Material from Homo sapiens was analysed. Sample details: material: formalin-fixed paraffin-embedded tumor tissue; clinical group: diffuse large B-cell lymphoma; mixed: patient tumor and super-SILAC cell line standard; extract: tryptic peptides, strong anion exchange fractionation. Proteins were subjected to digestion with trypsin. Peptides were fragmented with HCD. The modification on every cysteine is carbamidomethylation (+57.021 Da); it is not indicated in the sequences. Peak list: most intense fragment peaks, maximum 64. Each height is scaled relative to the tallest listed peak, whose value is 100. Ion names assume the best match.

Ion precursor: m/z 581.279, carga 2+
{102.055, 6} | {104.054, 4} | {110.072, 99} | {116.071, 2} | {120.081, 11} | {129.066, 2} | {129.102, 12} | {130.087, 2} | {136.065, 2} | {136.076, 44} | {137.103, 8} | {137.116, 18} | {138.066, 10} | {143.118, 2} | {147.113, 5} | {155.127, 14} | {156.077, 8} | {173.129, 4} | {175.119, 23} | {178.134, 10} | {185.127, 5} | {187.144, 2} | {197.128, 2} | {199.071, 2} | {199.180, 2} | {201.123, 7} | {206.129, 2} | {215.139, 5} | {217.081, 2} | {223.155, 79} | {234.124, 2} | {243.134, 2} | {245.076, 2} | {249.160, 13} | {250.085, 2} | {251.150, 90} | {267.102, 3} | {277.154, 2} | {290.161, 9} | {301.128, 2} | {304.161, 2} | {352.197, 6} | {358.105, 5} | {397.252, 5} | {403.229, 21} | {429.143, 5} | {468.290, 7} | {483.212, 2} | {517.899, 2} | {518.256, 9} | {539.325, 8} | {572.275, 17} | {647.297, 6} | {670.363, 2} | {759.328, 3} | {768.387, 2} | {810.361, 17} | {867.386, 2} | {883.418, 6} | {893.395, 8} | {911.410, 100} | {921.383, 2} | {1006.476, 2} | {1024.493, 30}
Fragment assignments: 175.119 y(1), 304.161 y(2), 403.229 y(3), 518.256 y(4), 647.297 y(5), 810.361 y(6), 911.410 y(7), 1024.493 y(8), 251.150 b(2), 352.197 b(3), 759.328 b(6), 893.395 y(7)-H2O, 1006.476 y(8)-H2O, 223.155 a(2), 572.275 prec-H2O++, 187.144 internal LT-CO, 197.128 internal LT-H2O, 215.139 internal LT, 217.081 internal EN[Deamidated]-CO, 245.076 internal EN[Deamidated], 102.055 imm. E, 110.072 imm. H, 136.076 imm. Y
Rank 1: HLTYEN[Deamidated]VER
ID confidence: 99%
Lower-ranked matches: -
Modified residues: deamidation on N6; Formula: C50H76N14O18; Explained intensity: 73%; Bonds covered: 8 of 8; Precursor neutral mass: 1160.543 Da